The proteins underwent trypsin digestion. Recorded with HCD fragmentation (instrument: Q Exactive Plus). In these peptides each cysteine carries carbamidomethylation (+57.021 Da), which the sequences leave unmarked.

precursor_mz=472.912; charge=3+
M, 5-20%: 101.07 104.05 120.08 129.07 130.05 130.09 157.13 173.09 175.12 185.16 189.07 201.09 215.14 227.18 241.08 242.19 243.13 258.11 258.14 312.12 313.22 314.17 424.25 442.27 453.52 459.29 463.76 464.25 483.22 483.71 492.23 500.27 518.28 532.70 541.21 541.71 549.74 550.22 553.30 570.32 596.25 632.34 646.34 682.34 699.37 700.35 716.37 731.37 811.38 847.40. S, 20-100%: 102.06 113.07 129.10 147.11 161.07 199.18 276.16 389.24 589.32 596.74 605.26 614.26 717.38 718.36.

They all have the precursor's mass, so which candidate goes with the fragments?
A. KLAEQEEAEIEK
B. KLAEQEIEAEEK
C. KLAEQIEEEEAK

Best fit: A

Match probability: 0.99
Fragment annotation:
101.07: Q immonium
102.06: E immonium
129.10: y1-H2O
130.09: y1-NH3
147.11: y1
242.19: b2
258.14: y2-H2O
276.16: y2
313.22: b3
314.17: LAE internal
389.24: y3
424.25: b4-H2O
442.27: b4
500.27: y4-H2O
518.28: y4
553.30: b5-NH3
570.32: b5
589.32: y5
682.34: b6-NH3
699.37: b6
700.35: y6-H2O
718.36: y6
811.38: b7-NH3
847.40: y7